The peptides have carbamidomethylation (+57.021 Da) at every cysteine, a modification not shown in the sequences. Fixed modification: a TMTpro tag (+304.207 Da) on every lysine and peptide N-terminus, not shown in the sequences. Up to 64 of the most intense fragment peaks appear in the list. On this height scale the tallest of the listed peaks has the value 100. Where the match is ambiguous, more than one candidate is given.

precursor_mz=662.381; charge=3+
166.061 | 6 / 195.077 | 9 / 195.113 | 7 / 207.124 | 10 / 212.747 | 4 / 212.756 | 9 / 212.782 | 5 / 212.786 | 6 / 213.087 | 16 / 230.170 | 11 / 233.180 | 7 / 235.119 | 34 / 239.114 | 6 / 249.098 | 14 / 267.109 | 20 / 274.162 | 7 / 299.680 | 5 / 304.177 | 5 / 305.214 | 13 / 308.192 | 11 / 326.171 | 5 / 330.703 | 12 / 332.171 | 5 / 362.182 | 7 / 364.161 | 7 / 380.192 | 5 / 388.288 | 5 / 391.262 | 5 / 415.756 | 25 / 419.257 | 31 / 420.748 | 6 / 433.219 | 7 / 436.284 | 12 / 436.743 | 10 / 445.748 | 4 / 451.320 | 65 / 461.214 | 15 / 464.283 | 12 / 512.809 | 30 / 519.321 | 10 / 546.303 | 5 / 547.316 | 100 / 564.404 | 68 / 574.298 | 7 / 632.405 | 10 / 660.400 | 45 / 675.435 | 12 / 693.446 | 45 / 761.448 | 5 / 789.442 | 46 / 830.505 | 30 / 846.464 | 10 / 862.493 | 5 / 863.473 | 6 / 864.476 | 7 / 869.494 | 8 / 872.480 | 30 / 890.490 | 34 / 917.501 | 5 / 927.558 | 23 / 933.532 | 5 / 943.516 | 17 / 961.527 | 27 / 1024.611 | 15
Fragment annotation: 451.320 is y1+ +K; 564.404 is y2+ +L; 693.446 is y3+ +E; 830.505 is y4+ +H; 415.756 is y4++; 927.558 is y5+ +P; 464.283 is y5++; 1024.611 is y6+ +P; 512.809 is y6++; 419.257 is b1+ +N; 547.316 is b2+ +Q; 660.400 is b3+ +L; 789.442 is b4+ +E; 890.490 is b5+ +T; 961.527 is b6+ +A; 675.435 is y3-H2O+; 872.480 is b5-H2O+; 943.516 is b6-H2O+; 391.262 is a1+; 519.321 is a2+; 632.405 is a3+; 761.448 is a4+; 862.493 is a5+; 933.532 is a6+; 195.113 is internal PP; 207.124 is internal PH-CO; 235.119 is internal PH; 239.114 is internal HE-CO; 249.098 is internal HE-H2O; 267.109 is internal HE; 332.171 is internal PPH; 362.182 is internal HEL-H2O; 364.161 is internal PHE; 380.192 is internal HEL; 461.214 is internal PPHE; 574.298 is internal PPHEL; 305.214 is intact tag
Peptide call: NQLETAPPHELK
Assignment confidence: 99%
Mods: only the fixed ones; Elemental formula: C76[13C]14H147N19[15N]4O26; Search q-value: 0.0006; Neutral mass: 1984.121 Da; Residues whose order the peaks leave open: none

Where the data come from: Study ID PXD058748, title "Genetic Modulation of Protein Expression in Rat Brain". The origin of the sample is Rattus norvegicus. Experimental condition: material: whole brain. Digestion of the proteins employed trypsin. Mass spectrometer Orbitrap Fusion, fragmentation HCD.